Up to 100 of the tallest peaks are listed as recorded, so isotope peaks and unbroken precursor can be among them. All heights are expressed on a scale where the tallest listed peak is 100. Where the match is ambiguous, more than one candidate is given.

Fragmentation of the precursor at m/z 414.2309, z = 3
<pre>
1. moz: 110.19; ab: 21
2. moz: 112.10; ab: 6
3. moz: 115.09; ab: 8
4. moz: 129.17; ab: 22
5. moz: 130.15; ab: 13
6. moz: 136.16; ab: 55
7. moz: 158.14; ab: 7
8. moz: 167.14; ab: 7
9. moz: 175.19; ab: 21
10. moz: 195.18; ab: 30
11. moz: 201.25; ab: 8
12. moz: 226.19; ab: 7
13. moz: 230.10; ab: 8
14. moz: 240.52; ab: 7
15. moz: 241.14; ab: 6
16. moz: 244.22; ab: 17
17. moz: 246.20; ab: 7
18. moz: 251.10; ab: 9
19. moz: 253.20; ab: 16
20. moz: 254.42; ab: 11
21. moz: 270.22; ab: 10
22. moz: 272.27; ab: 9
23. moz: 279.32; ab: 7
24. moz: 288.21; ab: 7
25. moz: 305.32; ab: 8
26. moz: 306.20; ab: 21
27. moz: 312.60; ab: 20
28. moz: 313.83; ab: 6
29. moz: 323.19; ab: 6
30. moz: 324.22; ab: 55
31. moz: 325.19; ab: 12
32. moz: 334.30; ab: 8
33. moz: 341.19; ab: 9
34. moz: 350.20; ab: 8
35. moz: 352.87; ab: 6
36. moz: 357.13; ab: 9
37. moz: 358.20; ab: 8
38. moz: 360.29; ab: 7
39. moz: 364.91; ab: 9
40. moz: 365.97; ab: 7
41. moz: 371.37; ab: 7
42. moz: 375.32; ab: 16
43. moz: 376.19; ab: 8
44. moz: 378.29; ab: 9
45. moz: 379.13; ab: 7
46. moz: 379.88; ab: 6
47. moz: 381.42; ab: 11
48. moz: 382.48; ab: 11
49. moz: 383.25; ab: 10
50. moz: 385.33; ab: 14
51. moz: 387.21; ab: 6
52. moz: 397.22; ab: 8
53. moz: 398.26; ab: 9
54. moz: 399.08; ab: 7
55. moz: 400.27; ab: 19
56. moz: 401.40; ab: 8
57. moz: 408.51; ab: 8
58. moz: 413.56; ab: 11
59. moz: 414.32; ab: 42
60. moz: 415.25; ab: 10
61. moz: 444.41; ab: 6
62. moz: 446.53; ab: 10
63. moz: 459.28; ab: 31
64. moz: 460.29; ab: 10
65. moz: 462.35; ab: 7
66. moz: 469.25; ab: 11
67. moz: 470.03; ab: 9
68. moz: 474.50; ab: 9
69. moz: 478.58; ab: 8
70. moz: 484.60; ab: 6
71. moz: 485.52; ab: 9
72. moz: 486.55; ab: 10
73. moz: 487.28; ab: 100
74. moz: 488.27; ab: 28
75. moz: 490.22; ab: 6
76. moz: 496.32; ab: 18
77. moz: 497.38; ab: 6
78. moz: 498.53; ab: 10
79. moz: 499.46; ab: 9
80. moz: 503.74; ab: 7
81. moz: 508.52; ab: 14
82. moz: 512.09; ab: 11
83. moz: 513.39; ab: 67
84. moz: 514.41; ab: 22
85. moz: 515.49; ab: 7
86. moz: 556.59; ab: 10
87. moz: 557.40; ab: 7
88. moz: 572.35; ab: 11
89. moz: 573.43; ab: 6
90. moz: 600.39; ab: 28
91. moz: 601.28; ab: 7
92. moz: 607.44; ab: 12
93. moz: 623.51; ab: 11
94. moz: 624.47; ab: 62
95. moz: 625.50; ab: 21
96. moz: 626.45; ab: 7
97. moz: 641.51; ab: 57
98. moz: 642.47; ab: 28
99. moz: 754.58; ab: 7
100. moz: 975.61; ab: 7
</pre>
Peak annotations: 244.22 -> y2, 400.27 -> y3, 513.39 -> y4, 641.51 -> y5, 754.58 -> y6, 459.28 -> y7++, 195.18 -> b2, 324.22 -> b3, 487.28 -> b4, 600.39 -> b5, 364.91 -> b6++, 129.17 -> y1-H2O, 226.19 -> y2-H2O, 624.47 -> y5-NH3, 306.20 -> b3-H2O, 469.25 -> b4-H2O, 167.14 -> a2, 110.19 -> imm. H, 136.16 -> imm. Y, 488.27 -> b4 isotope, 514.41 -> y4 isotope, 601.28 -> b5 isotope, 625.50 -> y5-NH3 isotope, 642.47 -> y5 isotope
Rank 1: HGEYLQIRPK
Certainty: 99%
Modified residues: none
Formula: C56H89N17O15
Mass error: -1.2 ppm
Share of listed intensity explained: 50%
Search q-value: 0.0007
Neutral mass: 1239.671 Da

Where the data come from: Proteolysis was carried out with trypsin. Run on Orbitrap Fusion, fragmented with HCD. Fragment masses are of low resolution, good to about 0.5 m/z.